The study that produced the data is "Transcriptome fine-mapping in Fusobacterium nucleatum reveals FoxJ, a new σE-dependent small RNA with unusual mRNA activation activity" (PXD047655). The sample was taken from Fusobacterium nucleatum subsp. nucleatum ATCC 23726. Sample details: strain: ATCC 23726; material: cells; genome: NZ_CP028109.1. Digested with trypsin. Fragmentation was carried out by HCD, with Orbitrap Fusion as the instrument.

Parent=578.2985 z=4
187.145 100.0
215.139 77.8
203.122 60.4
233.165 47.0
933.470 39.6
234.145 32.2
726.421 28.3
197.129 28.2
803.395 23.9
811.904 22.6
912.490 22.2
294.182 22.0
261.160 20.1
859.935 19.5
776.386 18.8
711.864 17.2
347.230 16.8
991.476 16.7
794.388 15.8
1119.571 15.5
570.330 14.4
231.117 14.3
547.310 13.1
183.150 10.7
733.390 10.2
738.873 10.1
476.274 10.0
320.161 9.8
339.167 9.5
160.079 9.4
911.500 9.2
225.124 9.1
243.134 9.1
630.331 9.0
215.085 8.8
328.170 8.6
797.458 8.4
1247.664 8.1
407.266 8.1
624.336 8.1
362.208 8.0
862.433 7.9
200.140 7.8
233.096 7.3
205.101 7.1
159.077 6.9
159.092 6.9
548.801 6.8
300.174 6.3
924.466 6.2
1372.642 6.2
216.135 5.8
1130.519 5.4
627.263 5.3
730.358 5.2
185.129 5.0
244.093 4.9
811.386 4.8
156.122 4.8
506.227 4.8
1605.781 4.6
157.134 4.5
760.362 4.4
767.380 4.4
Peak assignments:
y2 +SK: 234.15
y3 +L: 347.23
y4 +E: 476.27
y5 +A: 547.31
y6 +W: 733.39
y7 +E: 862.43
y8 +E: 991.48
y9 +K: 1119.57
y10 +K: 1247.66
y10 2+: 624.34
y12 2+ +ND: 738.87
y13 +E: 1605.78
y13 2+: 803.40
y14 2+ +I: 859.94
y15 2+ +F: 933.47
b2 +VM: 231.12
y2-H2O: 216.14
y12-NH3 2+: 730.36
y13-H2O 2+: 794.39
y15-H2O 2+: 924.47
a2: 203.12
int TIF: 362.21
immonium W: 159.09
Peptide candidates:
1. VMTIFIENDKKEEWAELSK (high)
Elemental formula: C104H164N24O33S; Theoretical neutral mass: 2309.1613 Da; Precursor error: +1.5 ppm; Explained intensity: 36%; Bond coverage: 14 of 18; Source protein: Ion-translocating oxidoreductase complex subunit C (rnfC, D5RF80); Location: 99-117; Organism: Fusobacterium nucleatum